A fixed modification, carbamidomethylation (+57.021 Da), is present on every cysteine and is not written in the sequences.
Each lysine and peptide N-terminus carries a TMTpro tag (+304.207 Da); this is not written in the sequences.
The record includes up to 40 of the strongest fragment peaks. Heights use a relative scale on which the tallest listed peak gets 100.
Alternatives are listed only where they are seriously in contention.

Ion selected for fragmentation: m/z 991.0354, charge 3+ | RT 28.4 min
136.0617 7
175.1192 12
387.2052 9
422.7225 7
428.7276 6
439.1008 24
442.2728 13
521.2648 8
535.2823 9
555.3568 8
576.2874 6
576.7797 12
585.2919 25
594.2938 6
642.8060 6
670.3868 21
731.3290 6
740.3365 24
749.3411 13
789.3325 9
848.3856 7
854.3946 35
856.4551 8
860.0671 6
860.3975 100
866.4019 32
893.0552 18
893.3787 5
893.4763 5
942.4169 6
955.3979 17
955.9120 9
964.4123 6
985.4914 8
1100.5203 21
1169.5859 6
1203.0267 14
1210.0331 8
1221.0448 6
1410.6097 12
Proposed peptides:
  HLDGEEDGS[Phospho]S[Phospho]DQS[Phospho]QAS[Phospho]GTTGGRR, possible
  HLDGEEDGS[Phospho]S[Phospho]DQS[Phospho]QASGT[Phospho]TGGRR, unlikely
  HLDGEEDGS[Phospho]S[Phospho]DQS[Phospho]QASGTT[Phospho]GGRR, unlikely
Localization is not certain.
Fragment annotation under the best match:
136.0617 7 none
175.1192 12 y1
387.2052 9 y8-H3PO4 2+
422.7225 7 y9-H3PO4 2+
428.7276 6 b5 2+
439.1008 24 none
442.2728 13 b1
521.2648 8 none
535.2823 9 none
555.3568 8 b2
576.2874 6 none
576.7797 12 none
585.2919 25 none
594.2938 6 none
642.8060 6 none
670.3868 21 b3
731.3290 6 none
740.3365 24 none
749.3411 13 none
789.3325 9 none
848.3856 7 none
854.3946 35 none
856.4551 8 b5
860.0671 6 none
860.3975 100 none
866.4019 32 none
893.0552 18 none
893.3787 5 none
893.4763 5 none
942.4169 6 y9
955.3979 17 none
955.9120 9 none
964.4123 6 none
985.4914 8 b6
1100.5203 21 b7
1169.5859 6 none
1203.0267 14 none
1210.0331 8 none
1221.0448 6 none
1410.6097 12 none

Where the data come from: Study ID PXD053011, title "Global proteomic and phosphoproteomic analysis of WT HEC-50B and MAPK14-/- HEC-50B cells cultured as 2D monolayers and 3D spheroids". The sample material stems from Homo sapiens. The study asks how 3D spheroid culture, which mimics malignant peritoneal effusion, changes the proteome and phosphoproteome of high grade endometrial carcinoma cells, and whether the kinase MAPK14 (p38a) is needed for these changes. Wild type and MAPK14 knockout HEC-50B cells were grown as 2D monolayers or 3D spheroids for 12 days in biological triplicate, then TMTpro 16plex labelled and pooled. These runs are the phosphopeptide-enriched fractions of the pooled plex. Sample conditions: strain: HEC-50B; material: cells; time: 12 days culture; extract: phosphopeptides (Fe-NTA enrichment); mixed conditions: wild type and MAPK14 knockout, 2D monolayer and 3D spheroid; fraction: 1. Proteolytic enzyme: trypsin. MS/MS on Orbitrap Exploris 480, fragmentation by HCD.